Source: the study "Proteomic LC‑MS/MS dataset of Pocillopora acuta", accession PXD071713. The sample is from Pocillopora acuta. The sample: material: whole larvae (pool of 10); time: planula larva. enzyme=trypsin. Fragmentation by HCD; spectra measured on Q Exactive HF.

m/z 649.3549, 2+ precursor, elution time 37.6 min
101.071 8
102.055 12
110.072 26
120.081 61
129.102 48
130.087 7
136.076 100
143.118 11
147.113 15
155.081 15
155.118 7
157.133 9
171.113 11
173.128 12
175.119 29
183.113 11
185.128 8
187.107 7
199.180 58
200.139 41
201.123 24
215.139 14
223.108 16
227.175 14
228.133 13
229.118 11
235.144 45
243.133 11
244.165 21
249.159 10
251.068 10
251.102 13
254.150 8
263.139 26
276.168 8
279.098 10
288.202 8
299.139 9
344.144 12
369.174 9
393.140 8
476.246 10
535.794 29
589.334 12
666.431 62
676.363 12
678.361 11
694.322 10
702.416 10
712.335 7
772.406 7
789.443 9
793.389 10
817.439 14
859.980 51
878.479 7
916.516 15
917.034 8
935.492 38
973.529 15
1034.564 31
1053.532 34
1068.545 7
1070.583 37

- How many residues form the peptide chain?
  Its length is 12 residues.

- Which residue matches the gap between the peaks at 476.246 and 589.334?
  Measured gap 113.088 versus residue mass 113.084: a match to leucine or isoleucine (L/I).

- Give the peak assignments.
  175.119 (y1 +R), 476.246 (y4 +SVD), 589.334 (y5 +L), 702.416 (y6 +I), 817.439 (y7 +D), 916.516 (y8 +V), 973.529 (y9 +G), 1070.583 (y10 +P), 535.794 (y10 2+), 228.133 (b2 +NL), 200.139 (a2)

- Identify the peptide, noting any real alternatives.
  NLPGVDILSVDR
Est. probability: 0.90

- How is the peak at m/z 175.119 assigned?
  m/z 175.119, ion y1, the last residue (R), charge 1+.